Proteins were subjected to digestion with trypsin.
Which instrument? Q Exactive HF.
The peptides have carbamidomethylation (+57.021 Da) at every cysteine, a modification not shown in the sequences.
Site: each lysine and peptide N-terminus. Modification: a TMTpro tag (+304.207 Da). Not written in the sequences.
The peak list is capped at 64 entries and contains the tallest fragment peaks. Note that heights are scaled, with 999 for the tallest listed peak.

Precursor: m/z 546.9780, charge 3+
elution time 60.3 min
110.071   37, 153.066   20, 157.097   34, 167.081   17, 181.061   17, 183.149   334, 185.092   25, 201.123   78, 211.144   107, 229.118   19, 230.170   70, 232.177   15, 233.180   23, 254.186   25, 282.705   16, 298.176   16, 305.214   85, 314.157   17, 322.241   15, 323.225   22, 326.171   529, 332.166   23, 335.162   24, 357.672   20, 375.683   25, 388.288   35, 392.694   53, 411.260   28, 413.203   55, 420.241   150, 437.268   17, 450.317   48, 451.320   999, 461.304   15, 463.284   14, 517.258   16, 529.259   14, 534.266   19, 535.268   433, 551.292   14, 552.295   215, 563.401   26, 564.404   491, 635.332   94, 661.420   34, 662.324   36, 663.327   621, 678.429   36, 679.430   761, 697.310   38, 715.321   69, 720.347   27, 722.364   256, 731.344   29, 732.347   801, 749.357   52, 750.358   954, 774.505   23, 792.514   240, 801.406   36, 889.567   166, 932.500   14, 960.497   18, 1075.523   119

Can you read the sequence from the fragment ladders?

The 3+ precursor ion, m/z 546.9780, has neutral mass 1637.912 Da.

Here is the y series, read from the C-terminus and starting from water plus a proton (19.018):
y1 451.320: +432.302 = K(+304.21)
y2 564.404: +113.084 = L/I
y3 679.430: +115.026 = D
y4 792.514: +113.084 = L/I
y5 889.567: +97.053 = P
Gap from the last y ion to MH+: 749.35 = a gap, left open

b series, read from the N-terminus, starting from a proton (1.007):
b1 420.241: +419.234 = D with the terminal +304.21
b2 535.268: +115.027 = D
b3 663.327: +128.059 = Q
b4 750.358: +87.031 = S
b6 960.497: +210.139 = tentatively L/I + P, order unknown
b7 1075.523: +115.026 = D
Spacing between the final b ion and MH+ minus water: 545.39 = tentatively K(+304.21) + L/I, order unknown

Assigned peptide DDQSPLDIK, theoretical mass 1637.912 Da. The masses do not tell L from I, so that choice is not read from the ladders.

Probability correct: 99%
Peak identities: 451.320 (y1) | 564.404 (y2) | 282.705 (y2++) | 679.430 (y3) | 792.514 (y4) | 889.567 (y5) | 420.241 (b1) | 535.268 (b2) | 663.327 (b3) | 750.358 (b4) | 960.497 (b6) | 1075.523 (b7) | 661.420 (y3-H2O) | 774.505 (y4-H2O) | 517.258 (b2-H2O) | 732.347 (b4-H2O) | 635.332 (a3) | 722.364 (a4) | 932.500 (a6) | 157.097 (int. SP-CO) | 167.081 (int. SP-H2O) | 183.149 (int. PL-CO) | 185.092 (int. SP) | 201.123 (int. LD-CO) | 211.144 (int. PL) | 229.118 (int. LD) | 298.176 (int. SPL) | 326.171 (int. PLD) | 413.203 (int. SPLD) | 305.214 (cleaved tag)